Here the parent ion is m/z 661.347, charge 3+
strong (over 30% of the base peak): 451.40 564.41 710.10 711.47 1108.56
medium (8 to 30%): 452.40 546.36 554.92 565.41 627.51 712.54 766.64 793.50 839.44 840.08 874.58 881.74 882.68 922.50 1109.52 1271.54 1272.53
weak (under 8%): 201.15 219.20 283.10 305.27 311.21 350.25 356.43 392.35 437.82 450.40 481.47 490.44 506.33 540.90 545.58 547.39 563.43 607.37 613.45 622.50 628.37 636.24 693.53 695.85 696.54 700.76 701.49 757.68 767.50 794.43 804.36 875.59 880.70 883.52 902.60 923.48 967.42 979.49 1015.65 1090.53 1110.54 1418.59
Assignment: [iTRAQ8plex]-SNTGEEGEYFLK[iTRAQ8plex]
Match confidence: 0.99
Mods: an iTRAQ 8-plex tag on the N-terminus and an iTRAQ 8-plex tag on K12; Molecular formula: C74[13C]14H136N20[15N]2O29; Calculated mass: 1981.0254 Da; From protein: NOVA alternative splicing regulator 2 (Nova2, F1M4H5); Location: 89-100
Peak labels: 356.43 -> y3++, 392.35 -> b1, 437.82 -> y4++, 451.40 -> y1, 452.40 -> y1 M+1, 481.47 -> b7-H2O++, 490.44 -> b7++, 506.33 -> b2, 554.92 -> b8++, 564.41 -> y2, 565.41 -> y2 M+1, 607.37 -> b3, 627.51 -> b9-H2O++, 693.53 -> y3-H2O, 710.10 -> b10++, 711.47 -> y3, 712.54 -> y3 M+1, 766.64 -> b11++, 793.50 -> b5, 794.43 -> b5 M+1, 874.58 -> y4, 875.59 -> y4 M+1, 922.50 -> b6, 923.48 -> b6 M+1, 979.49 -> b7, 1090.53 -> b8-H2O, 1108.56 -> b8, 1109.52 -> b8 M+1, 1271.54 -> b9, 1272.53 -> b9 M+1, 1418.59 -> b10

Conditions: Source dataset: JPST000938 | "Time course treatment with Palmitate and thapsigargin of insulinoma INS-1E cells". The sample comes from Rattus rattus. Sample conditions: material: INS-1E insulinoma cells; strain: INS-1E. Proteins were cut into peptides with trypsin. Which instrument and fragmentation? LTQ Orbitrap Velos and CID. Fragments were measured at unit resolution, so match them within 0.5 m/z.